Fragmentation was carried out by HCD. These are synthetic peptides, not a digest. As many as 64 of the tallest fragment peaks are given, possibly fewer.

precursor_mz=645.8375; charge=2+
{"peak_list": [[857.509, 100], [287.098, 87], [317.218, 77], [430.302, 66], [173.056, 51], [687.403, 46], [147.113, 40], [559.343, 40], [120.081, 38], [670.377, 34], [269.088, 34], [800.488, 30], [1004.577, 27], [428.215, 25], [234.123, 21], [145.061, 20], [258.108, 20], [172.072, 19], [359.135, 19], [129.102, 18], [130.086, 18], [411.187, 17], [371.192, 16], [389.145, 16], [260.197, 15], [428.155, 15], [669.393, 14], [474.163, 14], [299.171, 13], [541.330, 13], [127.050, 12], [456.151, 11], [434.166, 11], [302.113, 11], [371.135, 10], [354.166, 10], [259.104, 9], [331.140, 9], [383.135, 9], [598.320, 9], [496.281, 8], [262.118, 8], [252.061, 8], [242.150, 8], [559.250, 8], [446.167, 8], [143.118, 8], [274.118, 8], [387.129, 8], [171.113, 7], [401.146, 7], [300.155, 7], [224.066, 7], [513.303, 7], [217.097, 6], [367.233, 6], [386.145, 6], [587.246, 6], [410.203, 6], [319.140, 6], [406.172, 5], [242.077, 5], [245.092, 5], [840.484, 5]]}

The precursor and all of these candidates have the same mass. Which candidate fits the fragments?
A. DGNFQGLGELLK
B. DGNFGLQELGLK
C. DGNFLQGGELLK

Answer: B

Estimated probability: 99%
Explained peaks: 147.113 y1; 260.197 y2; 317.218 y3; 430.302 y4; 559.343 y5; 687.403 y6; 800.488 y7; 857.509 y8; 1004.577 y9; 173.056 b2; 287.098 b3; 434.166 b4; 129.102 y1-H2O; 130.086 y1-NH3; 541.330 y5-H2O; 669.393 y6-H2O; 670.377 y6-NH3; 840.484 y8-NH3; 269.088 b3-H2O; 474.163 b5-NH3; 587.246 b6-NH3; 145.061 a2; 259.104 a3; 406.172 a4; 143.118 internal GL-CO; 171.113 internal GL; 172.072 internal GN; 234.123 internal NF-CO; 242.150 internal LQ; 258.108 internal QE; 262.118 internal NF; 299.171 internal GLQ; 300.155 internal ELG; 319.140 internal GNF; 371.192 internal LQE; 428.215 internal GLQE; 120.081 imm. F